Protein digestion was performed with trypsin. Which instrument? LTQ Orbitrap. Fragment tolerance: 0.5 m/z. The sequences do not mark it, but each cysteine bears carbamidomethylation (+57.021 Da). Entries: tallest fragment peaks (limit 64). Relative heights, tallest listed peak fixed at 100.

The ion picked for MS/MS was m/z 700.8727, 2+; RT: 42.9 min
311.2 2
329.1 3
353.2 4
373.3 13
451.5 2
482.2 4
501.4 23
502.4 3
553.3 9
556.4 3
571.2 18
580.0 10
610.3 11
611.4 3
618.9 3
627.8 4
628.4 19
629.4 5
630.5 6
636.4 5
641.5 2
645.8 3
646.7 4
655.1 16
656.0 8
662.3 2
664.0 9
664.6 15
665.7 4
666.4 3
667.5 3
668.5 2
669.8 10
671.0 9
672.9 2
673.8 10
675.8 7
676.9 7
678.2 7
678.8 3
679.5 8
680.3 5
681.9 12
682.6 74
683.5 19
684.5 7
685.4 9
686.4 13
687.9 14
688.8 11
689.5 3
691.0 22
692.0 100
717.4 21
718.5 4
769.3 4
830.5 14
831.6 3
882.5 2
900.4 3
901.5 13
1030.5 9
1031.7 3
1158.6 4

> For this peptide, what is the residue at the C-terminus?
Arginine, R.

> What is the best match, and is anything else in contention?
{"EIQEALSEKPTR": 0.99}

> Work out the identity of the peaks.
precursor-H2O++ at 692.0, y4+ at 501.4, y6+ at 717.4, b5+ at 571.2, y7+ at 830.5, y3+ at 373.3, y8+ at 901.5, y10++ at 580.0, y9+ at 1030.5, b5-H2O+ at 553.3, y11++ at 636.4, b3-H2O+ at 353.2, y10+ at 1158.6, y6+ isotope at 718.5, b4-H2O+ at 482.2, y7+ isotope at 831.6, y9+ isotope at 1031.7, b6-H2O+ at 666.4, y4+ isotope at 502.4, b8+ at 900.4, b8-H2O+ at 882.5

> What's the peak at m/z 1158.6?
The annotation at m/z 1158.6 is y10+, which stands for the last 10 residues (QEALSEKPTR), charge 1+.

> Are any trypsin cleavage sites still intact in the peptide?
None present.